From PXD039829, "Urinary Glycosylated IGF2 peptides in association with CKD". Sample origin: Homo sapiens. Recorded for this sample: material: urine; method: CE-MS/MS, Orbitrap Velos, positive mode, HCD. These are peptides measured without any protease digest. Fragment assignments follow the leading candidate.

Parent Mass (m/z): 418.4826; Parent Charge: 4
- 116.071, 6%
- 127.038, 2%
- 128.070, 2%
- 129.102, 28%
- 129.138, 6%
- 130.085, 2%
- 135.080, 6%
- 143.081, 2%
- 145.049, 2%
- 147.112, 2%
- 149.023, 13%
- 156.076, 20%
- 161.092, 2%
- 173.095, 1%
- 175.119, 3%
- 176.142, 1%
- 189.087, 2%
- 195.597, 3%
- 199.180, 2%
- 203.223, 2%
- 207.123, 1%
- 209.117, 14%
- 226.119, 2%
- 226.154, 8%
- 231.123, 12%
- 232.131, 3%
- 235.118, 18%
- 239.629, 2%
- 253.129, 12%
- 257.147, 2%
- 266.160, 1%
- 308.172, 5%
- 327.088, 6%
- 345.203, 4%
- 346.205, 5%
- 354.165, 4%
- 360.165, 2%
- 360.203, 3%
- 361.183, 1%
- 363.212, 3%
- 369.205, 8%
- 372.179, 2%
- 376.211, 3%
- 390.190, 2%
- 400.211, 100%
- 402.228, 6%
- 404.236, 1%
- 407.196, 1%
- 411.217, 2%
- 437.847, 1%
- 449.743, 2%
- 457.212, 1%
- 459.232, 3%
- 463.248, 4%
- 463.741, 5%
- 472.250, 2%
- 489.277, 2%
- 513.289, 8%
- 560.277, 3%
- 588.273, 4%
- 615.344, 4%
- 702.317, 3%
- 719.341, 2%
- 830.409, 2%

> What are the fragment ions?
y1 156.076; y2 253.129; y3 390.190; y3 2+ 195.597; y5 2+ 308.172; b2 189.087; b3 2+ 173.095; b4 459.232; b5 588.273; b6 702.317; b7 830.409; b8 2+ 472.250; y2-H2O 235.118; y3-H2O 372.179; b7-NH3 2+ 407.196; b8-H2O 2+ 463.248; b8-NH3 2+ 463.741; a2 161.092; a5 560.277

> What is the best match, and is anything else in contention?
STRNENKLLPKHPH [99%]

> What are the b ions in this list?
b2, b3, b4, b5, b6, b7 and b8.

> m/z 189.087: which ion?
m/z 189.087 = b2; the first 2 residues (ST), charge 1+.

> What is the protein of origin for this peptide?
Desmoglein-2 (DSG2, Q14126), residues 30 to 43.

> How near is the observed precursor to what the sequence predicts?
Calculated m/z 418.4826 implies an error of 0.0 ppm.